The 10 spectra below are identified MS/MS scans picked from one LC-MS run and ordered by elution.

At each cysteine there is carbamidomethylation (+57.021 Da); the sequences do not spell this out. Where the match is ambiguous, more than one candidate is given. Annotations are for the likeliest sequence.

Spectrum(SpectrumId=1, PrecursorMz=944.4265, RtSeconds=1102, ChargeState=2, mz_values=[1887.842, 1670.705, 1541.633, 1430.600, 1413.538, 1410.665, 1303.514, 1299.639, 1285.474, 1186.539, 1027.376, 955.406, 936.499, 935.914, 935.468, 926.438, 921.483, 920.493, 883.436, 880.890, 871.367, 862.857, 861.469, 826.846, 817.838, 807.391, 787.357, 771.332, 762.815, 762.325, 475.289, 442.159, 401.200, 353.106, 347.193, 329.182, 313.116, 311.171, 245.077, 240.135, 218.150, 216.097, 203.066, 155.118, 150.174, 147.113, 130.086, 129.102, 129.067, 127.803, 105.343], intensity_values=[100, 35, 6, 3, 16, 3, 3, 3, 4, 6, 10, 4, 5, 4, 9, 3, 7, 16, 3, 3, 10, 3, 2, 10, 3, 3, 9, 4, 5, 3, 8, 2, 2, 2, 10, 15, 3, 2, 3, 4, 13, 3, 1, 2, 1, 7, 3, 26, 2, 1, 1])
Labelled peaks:
y1: 147.113
y2: 218.150
y3: 347.193
y4: 475.289
y7: 861.469
y10: 1186.539
y11: 1299.639
b2: 129.067
b3: 216.097
b10: 1027.376
b12: 1285.474
b13: 1413.538
b14: 1541.633
b14^2+: 771.332
b15: 1670.705
b16^2+: 871.367
y1-H2O: 129.102
y1-NH3: 130.086
y3-H2O: 329.182
y12-H2O: 1410.665
b4-H2O: 313.116
b5-H2O: 442.159
b14-H2O^2+: 762.325
b14-NH3^2+: 762.815
b15-H2O^2+: 826.846
b16-NH3^2+: 862.857
prec-NH3^2+: 935.914
prec: 1887.842
internal SD: 203.066
internal DE: 245.077
Candidate peptides:
1) AGSDEELSTDEEKKEAK plus a sodium ion in place of a proton (+21.982 Da), site not determined: 0.90

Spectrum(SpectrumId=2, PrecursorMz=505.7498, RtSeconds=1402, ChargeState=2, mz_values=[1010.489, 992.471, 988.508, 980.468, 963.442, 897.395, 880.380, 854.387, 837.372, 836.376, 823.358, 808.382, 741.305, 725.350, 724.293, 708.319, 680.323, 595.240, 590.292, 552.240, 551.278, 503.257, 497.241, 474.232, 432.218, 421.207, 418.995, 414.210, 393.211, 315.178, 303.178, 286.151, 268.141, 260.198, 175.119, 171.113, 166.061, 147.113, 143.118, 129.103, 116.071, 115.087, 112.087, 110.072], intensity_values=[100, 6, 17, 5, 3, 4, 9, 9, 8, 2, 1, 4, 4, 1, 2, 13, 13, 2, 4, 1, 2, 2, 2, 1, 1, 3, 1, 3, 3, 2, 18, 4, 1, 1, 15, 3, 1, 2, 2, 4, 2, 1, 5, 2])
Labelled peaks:
y1: 175.119
y2: 303.178
y3: 432.218
y4: 503.257
y5: 590.292
y8: 897.395
b2: 171.113
b4: 421.207
b7: 708.319
b8: 836.376
y2-NH3: 286.151
y3-H2O: 414.210
y6-NH3: 724.293
y7-NH3: 823.358
y8-NH3: 880.380
a2: 143.118
a4: 393.211
a7: 680.323
a8: 808.382
prec-NH3^2+: 497.241
prec: 1010.489
imm. R-NH3: 112.087
Candidate peptides:
1) IGVESAEQR plus a sodium ion in place of a proton (+21.982 Da), site not determined: 0.90

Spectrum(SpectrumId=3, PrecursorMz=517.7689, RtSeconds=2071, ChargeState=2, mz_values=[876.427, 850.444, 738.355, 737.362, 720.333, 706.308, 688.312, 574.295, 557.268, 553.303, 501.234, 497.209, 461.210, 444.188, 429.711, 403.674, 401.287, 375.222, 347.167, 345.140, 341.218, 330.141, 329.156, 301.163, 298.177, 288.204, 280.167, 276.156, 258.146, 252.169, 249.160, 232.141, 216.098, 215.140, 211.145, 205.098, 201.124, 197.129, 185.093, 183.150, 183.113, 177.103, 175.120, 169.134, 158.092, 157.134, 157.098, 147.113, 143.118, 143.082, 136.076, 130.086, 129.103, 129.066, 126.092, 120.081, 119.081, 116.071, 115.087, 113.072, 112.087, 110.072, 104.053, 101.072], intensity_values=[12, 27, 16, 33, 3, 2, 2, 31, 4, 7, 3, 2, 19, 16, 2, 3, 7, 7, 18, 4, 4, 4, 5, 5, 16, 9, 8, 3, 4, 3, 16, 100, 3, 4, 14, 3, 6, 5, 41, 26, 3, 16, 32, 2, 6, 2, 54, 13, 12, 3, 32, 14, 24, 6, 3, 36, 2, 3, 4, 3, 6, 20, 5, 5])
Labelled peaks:
y1: 175.120
y2: 232.141
y3: 347.167
y4: 461.210
y5: 574.295
y6: 737.362
y7: 850.444
b2: 185.093
b3: 298.177
y1-NH3: 158.092
y3-H2O: 329.156
y3-NH3: 330.141
y4-NH3: 444.188
y5-NH3: 557.268
y6-NH3: 720.333
b3-H2O: 280.167
a2: 157.098
internal PL-CO: 183.150
internal PL: 211.145
imm. R-NH3: 112.087
imm. Y: 136.076
Candidate peptides:
1) SPLYINN[+0.9840]GR: 0.98
PTMs: deamidation on N7; Backbone bonds with an ion: 7 of 8

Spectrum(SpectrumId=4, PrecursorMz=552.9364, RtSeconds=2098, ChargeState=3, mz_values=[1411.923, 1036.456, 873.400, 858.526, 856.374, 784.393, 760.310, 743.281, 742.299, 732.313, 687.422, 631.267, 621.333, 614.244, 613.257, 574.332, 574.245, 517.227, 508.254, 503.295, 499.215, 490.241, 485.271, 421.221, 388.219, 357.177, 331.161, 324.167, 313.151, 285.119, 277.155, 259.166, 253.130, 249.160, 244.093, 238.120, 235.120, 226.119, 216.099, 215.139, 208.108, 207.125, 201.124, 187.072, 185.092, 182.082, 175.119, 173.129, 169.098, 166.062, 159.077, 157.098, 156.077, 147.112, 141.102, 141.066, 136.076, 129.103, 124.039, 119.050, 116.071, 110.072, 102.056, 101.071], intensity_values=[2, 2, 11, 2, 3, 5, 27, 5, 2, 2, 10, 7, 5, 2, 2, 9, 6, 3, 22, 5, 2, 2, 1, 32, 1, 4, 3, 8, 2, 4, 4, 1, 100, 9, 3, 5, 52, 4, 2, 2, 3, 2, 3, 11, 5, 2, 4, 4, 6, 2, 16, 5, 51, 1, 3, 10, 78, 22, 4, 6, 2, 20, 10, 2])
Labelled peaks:
y1: 156.077
y2: 253.130
y3: 324.167
y4: 421.221
y5: 508.254
y6: 621.333
y7: 784.393
b2: 187.072
b5: 517.227
b6: 631.267
b7: 760.310
b8: 873.400
b9: 1036.456
y2-H2O: 235.120
y5-H2O: 490.241
b5-H2O: 499.215
b6-H2O: 613.257
b6-NH3: 614.244
b7-H2O: 742.299
b7-NH3: 743.281
b8-NH3: 856.374
a2: 159.077
a7: 732.313
internal PA-CO: 141.102
internal SP-CO: 157.098
internal PA: 169.098
internal LS-CO: 173.129
internal SP: 185.092
internal LS: 201.124
internal NE-CO: 216.099
internal NE: 244.093
internal IY-CO: 249.160
internal IY: 277.155
internal SDK-H2O: 313.151
internal SDK: 331.161
internal NEI: 357.177
internal KNEI: 485.271
imm. E: 102.056
imm. H: 110.072
imm. Y: 136.076
Candidate peptides:
1) GESDKNEIYLSPAPH: 0.99
PTMs: none; Backbone bonds with an ion: 11 of 14; Termini: one end was not made by the enzyme

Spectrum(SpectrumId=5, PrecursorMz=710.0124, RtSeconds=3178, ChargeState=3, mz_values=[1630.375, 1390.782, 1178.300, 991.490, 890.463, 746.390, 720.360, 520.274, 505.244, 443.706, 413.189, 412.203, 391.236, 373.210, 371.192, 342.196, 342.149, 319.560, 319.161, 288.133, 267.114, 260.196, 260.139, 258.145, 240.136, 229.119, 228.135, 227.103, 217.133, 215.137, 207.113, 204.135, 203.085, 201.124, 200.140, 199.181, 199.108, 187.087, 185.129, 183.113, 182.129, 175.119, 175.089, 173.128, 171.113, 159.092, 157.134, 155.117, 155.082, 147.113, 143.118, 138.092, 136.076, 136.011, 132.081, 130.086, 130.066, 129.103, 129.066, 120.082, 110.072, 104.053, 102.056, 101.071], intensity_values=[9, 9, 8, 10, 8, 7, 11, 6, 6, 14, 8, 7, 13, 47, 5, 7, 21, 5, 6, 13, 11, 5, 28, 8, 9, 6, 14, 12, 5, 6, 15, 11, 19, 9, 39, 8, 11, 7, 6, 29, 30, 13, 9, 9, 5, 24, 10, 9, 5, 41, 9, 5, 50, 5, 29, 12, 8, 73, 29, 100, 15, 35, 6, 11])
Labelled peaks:
y1: 147.113
y2: 204.135
y3: 319.161
y4: 505.244
y6: 746.390
y9: 991.490
b2: 288.133
y1-H2O: 129.103
y1-NH3: 130.086
a2: 260.139
imm. Q: 101.071
imm. E: 102.056
imm. F: 120.082
imm. W: 159.092
Candidate peptides:
1) TWSSEKGNVFASSIQWDGK at M+1: 0.85
2) something unlisted: 0.15
PTMs: none; Backbone bonds with an ion: 7 of 18

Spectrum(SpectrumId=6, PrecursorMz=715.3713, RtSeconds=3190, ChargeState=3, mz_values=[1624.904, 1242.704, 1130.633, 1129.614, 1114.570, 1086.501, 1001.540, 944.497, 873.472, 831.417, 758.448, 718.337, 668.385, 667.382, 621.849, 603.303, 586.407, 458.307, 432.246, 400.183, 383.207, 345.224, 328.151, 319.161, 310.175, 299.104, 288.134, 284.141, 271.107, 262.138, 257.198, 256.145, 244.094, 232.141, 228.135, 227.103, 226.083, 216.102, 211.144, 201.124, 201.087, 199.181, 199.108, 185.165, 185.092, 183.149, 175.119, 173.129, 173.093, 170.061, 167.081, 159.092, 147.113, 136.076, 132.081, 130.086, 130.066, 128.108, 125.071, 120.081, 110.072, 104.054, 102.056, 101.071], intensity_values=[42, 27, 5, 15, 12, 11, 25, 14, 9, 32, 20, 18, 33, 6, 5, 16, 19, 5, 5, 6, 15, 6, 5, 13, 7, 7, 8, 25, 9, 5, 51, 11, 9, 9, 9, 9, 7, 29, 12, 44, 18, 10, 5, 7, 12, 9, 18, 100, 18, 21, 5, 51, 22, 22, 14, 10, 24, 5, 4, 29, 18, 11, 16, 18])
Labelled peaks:
y1: 175.119
y2: 232.141
y3: 345.224
y4: 458.307
y5: 586.407
y7: 758.448
y8: 873.472
y9: 1001.540
y10: 1129.614
y11: 1242.704
y14: 1624.904
a2: 288.134
internal PWV: 383.207
imm. Q: 101.071
imm. E: 102.056
imm. W: 159.092
Candidate peptides:
1) WESDPWVLKQDGDKIIGR at M+2: 0.90
PTMs: none; Backbone bonds with an ion: 11 of 17

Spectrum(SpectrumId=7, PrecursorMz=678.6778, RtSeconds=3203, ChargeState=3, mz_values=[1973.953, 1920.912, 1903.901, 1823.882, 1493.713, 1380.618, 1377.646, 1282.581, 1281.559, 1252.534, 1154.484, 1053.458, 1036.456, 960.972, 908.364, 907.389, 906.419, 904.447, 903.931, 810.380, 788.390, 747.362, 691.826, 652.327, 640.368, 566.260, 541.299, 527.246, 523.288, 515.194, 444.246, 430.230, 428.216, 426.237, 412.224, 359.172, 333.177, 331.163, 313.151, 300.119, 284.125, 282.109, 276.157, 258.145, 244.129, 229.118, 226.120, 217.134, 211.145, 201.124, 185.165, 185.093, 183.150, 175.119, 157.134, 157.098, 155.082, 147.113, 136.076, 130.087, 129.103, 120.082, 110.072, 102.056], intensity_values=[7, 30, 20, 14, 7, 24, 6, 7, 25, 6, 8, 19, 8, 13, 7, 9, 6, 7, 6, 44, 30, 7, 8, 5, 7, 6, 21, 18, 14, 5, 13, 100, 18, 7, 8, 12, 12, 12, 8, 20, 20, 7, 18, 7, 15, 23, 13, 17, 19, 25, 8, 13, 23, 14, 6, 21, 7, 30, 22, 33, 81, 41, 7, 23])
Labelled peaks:
y1: 147.113
y2: 276.157
y3: 333.177
y4: 430.230
y7: 788.390
y9: 1053.458
y11: 1281.559
y12: 1380.618
y13: 1493.713
y13^2+: 747.362
y16: 1823.882
y17: 1920.912
y17^2+: 960.972
b2: 211.145
b5: 541.299
y1-H2O: 129.103
y1-NH3: 130.087
y2-H2O: 258.145
y4-H2O: 412.224
y5-NH3: 527.246
y16-NH3^2+: 903.931
y17-NH3: 1903.901
b5-H2O: 523.288
a2: 183.150
internal PG: 155.082
internal PS-CO: 157.098
internal PS: 185.093
internal VE-CO: 201.124
internal VE: 229.118
internal DK: 244.129
internal PSD-H2O: 282.109
internal PGE: 284.125
internal PSD: 300.119
internal SDK-H2O: 313.151
internal SDK: 331.163
internal NPF: 359.172
internal PSDK: 428.216
internal SDKL: 444.246
internal PSDKLV: 640.368
imm. E: 102.056
imm. F: 120.082
Candidate peptides:
1) LPSDKLVEVENPFNPGEK + a sodium ion in place of a proton (+21.982 Da) (site open): 0.90

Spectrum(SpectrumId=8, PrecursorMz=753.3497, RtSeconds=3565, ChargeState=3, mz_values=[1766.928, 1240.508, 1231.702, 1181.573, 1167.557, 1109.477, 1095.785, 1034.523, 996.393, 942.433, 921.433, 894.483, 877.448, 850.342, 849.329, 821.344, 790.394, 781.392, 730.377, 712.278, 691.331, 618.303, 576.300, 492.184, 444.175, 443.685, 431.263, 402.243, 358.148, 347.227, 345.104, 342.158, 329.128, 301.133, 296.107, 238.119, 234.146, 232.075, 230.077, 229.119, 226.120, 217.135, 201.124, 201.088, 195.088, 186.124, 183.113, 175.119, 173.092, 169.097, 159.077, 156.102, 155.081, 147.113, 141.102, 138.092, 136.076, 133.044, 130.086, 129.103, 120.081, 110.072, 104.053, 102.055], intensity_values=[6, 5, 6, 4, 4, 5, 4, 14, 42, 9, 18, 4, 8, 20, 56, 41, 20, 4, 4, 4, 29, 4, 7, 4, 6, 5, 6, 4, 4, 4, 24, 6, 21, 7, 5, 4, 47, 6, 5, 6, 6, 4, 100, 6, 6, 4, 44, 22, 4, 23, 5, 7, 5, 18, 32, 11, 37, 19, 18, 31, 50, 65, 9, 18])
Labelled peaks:
y1: 147.113
y2: 234.146
y3: 347.227
y5: 576.300
y6: 691.331
y7: 790.394
y8: 921.433
y9: 1034.523
y10: 1181.573
b2: 229.119
y1-H2O: 129.103
y1-NH3: 130.086
a1: 102.055
a2: 201.124
internal PA-CO: 141.102
internal PA: 169.097
internal GH: 195.088
internal N[+0.9840]N: 230.077
internal AC: 232.075
internal PAC: 329.128
internal GHF: 342.158
internal N[+0.9840]ND: 345.104
internal VN[+0.9840]ND: 444.175
internal PACYYG: 712.278
imm. M: 104.053
imm. H: 110.072
imm. F: 120.081
imm. C(cam): 133.044
imm. Y: 136.076
Candidate peptides:
1) EVPACYYGHFLMVN[+0.9840]NDISK: 0.95
PTMs: deamidation on N14; Backbone bonds with an ion: 10 of 18

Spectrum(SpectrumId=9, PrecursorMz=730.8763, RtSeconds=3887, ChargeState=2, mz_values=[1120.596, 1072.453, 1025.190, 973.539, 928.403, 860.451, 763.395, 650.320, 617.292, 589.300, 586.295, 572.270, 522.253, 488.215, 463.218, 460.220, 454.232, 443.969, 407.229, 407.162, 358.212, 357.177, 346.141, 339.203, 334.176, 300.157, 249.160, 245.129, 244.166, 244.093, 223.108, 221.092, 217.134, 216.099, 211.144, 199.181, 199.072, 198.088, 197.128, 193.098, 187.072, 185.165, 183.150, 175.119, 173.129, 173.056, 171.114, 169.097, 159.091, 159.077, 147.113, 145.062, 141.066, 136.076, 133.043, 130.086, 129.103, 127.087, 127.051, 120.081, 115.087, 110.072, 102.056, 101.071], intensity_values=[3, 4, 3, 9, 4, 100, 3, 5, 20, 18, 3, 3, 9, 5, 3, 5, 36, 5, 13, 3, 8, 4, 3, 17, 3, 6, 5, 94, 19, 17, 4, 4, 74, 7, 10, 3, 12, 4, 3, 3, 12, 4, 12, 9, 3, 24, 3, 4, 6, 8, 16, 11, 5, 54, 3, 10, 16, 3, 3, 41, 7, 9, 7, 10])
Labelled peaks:
y1: 147.113
y2: 244.166
y3: 407.229
y4: 522.253
y5: 650.320
y6: 763.395
y7: 860.451
y8: 973.539
y9: 1120.596
b2: 173.056
b3: 244.093
b5: 488.215
y1-H2O: 129.103
y1-NH3: 130.086
a2: 145.062
a3: 216.099
a5: 460.220
internal AP: 169.097
internal IP-CO: 183.150
internal IP: 211.144
internal PF-CO: 217.134
internal PF: 245.129
internal PLQ: 339.203
internal LQD: 357.177
internal PFI: 358.212
internal PLQD: 454.232
internal PLQDY: 617.292
imm. Q: 101.071
imm. F: 120.081
imm. Y: 136.076
Candidate peptides:
1) N[+0.9840]GAPFIPLQDYPK: 0.98
PTMs: deamidation on N1; Backbone bonds with an ion: 11 of 12

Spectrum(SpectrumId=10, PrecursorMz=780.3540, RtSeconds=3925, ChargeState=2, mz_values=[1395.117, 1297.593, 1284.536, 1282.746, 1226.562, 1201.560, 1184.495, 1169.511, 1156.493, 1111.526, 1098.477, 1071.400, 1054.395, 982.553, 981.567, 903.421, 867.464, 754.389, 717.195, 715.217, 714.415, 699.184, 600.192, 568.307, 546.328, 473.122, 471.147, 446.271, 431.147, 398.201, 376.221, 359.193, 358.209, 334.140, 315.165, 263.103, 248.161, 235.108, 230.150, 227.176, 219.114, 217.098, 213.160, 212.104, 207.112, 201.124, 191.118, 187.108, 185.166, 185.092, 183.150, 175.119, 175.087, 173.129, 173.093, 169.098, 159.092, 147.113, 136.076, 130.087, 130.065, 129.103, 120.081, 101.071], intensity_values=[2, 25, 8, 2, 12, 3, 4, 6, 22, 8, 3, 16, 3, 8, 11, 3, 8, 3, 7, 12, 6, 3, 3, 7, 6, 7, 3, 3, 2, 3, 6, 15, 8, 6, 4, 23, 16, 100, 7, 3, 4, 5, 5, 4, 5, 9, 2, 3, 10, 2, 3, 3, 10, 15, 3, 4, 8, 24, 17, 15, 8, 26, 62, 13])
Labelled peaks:
y1: 147.113
y2: 248.161
y3: 376.221
y5: 546.328
y9: 1111.526
y10: 1226.562
y11: 1297.593
b2: 263.103
b3: 334.140
b5: 600.192
b6: 715.217
b9: 1071.400
b10: 1184.495
y1-H2O: 129.103
y1-NH3: 130.087
y2-H2O: 230.150
y3-H2O: 358.209
y3-NH3: 359.193
a2: 235.108
a10: 1156.493
internal FA-CO: 191.118
internal FA: 219.114
imm. Q: 101.071
imm. F: 120.081
imm. W: 159.092
Candidate peptides:
1) DFADEDIWGIQTK + a sodium ion in place of a proton (+21.982 Da) (site open): 0.90

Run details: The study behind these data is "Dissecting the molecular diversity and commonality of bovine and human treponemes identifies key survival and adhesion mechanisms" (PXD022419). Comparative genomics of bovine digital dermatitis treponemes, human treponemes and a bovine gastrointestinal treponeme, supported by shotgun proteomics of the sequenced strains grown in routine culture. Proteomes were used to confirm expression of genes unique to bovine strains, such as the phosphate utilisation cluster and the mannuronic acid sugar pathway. Proteolytic enzyme: trypsin. The mass spectrometer was Q Exactive.